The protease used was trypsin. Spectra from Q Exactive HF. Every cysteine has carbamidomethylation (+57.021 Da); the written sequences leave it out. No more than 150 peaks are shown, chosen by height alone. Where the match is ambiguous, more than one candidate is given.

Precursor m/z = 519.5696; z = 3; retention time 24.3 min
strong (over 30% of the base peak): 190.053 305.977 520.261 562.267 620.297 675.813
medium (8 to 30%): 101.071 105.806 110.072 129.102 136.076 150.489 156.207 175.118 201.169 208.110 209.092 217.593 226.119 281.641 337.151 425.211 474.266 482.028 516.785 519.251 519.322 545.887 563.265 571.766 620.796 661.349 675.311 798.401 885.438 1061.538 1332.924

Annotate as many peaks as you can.
175.118 → y1 +R
425.211 → y3 +YS
562.267 → y4 +H
281.641 → y4++
661.349 → y5 +V
798.401 → y6 +H
885.438 → y7 +S
571.766 → y9++ +QE
620.297 → y10++ +P
190.053 → b1 +[Acetyl]-M[Oxidation]
675.311 → y11-H2O++
675.813 → y11-NH3++
226.119 → internal QP
101.071 → imm. Q
110.072 → imm. H
136.076 → imm. Y
563.265 → y4 M+1
620.796 → y10++ M+1

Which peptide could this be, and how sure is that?
[Acetyl]-M[Oxidation]QPQESHVHYSR - almost certain, 99%

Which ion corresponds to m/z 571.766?
That peak, m/z 571.766, is y9++: the last 9 residues (QESHVHYSR), charge 2+.